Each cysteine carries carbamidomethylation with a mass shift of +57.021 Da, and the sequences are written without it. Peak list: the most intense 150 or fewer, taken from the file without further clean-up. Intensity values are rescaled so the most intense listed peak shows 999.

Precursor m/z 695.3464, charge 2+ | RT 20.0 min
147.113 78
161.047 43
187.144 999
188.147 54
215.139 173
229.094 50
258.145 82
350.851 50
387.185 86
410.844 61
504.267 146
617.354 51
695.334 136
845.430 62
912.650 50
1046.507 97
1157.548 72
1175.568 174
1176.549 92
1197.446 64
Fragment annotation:
147.113	y1
187.144	a2
188.147	a2+i
215.139	b2
229.094	NN internal
258.145	y2-H2O
387.185	y3-H2O
504.267	y4
617.354	y5
845.430	y7
1046.507	y9
1157.548	y10-H2O
1175.568	y10
Match: TIESNNNIVEEK
How sure: confident, 99%
Other contenders: none in contention
Mass error: -0.1 ppm
Backbone bonds with an ion: 6 of 11
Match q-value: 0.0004
Measured neutral mass: 1388.678 Da

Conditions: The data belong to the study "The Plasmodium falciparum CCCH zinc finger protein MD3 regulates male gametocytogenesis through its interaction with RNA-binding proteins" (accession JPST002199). Sample details: organism: Plasmodium falciparum. For digestion, trypsin was used. Fragment ions were generated by HCD.